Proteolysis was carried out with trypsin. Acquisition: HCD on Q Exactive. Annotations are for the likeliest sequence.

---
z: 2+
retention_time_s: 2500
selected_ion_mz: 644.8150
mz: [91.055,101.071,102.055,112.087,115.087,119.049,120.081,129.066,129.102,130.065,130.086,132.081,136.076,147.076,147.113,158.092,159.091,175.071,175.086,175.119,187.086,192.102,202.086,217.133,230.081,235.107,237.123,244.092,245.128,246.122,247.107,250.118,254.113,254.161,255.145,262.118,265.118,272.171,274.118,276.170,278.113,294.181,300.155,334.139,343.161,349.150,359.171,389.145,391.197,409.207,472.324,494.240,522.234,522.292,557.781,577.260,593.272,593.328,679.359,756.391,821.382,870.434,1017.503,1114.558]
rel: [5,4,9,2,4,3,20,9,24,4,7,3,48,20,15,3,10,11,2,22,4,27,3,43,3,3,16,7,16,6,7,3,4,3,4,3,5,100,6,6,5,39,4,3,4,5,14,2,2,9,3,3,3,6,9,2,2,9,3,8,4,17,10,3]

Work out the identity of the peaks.
y(1) = 147.113 | y(2) = 294.181 | y(3) = 409.207 | y(4) = 522.292 | y(5) = 593.328 | y(6) = 756.391 | y(7) = 870.434 | y(8) = 1017.503 | y(9) = 1114.558 | y(9)^2+ = 557.781 | b(2) = 175.071 | y(1)-H2O = 129.102 | y(1)-NH3 = 130.086 | y(2)-H2O = 276.170 | y(3)-H2O = 391.197 | b(3)-H2O = 254.113 | a(2) = 147.076 | ALD internal = 300.155 | NYA internal = 349.150 | PFN internal = 359.171 | PFNY internal = 522.234 | PFNYA internal = 593.272 | imm F = 120.081 | imm Y = 136.076

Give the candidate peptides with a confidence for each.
{"SSPFNYALDFK": "very strong, 99%"}

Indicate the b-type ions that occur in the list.
b2.

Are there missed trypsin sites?
Zero.

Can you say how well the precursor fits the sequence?
Taking 644.8141 as the calculated m/z, the error equals +1.5 ppm.

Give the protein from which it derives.
Lipoprotein (VSAL_I1969, B6EH72), residues 101 to 111.